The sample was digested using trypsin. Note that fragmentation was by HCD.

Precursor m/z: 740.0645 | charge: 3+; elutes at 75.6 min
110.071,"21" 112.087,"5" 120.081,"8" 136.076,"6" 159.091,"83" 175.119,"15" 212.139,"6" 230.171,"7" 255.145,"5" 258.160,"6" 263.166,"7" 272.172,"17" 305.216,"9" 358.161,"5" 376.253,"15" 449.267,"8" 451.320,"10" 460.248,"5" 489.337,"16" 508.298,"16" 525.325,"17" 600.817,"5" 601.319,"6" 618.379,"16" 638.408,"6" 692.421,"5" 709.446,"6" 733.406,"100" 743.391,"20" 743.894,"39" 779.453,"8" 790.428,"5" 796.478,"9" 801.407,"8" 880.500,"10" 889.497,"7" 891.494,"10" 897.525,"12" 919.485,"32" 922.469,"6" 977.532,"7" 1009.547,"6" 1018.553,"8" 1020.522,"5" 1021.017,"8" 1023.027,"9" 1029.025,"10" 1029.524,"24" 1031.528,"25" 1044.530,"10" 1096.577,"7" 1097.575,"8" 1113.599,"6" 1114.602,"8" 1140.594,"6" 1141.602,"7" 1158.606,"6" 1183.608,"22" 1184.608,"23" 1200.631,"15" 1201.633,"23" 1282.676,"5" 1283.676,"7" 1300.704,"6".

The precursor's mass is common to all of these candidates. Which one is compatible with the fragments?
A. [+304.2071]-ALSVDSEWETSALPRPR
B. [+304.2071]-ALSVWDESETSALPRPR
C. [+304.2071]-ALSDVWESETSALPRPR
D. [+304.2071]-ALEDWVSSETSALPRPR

Answer: D
The matched b and y ions number 11 for A, 12 for B, 12 for C and 19 for D.

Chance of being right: 0.99
Peak annotations:
mz,ion
175.119,y1
272.172,y2
525.325,y4
263.166,y4²⁺
638.408,y5
709.446,y6
796.478,y7
897.525,y8
449.267,y8²⁺
1113.599,y10
1200.631,y11
600.817,y11²⁺
743.391,y13²⁺
376.253,b1
489.337,b2
618.379,b3
733.406,b4
919.485,b5
1018.553,b6
255.145,y2-NH3
508.298,y4-NH3
692.421,y6-NH3
779.453,y7-NH3
880.500,y8-NH3
1009.547,y9-NH3
1096.577,y10-NH3
1183.608,y11-NH3
1282.676,y12-NH3
891.494,a5
358.161,internal LED
112.087,imm R-NH3
159.091,imm W
305.216,cleaved tag
601.319,y11²⁺+i
1097.575,y10-NH3+i
1114.602,y10+i
1184.608,y11-NH3+i
1201.633,y11+i
1283.676,y12-NH3+i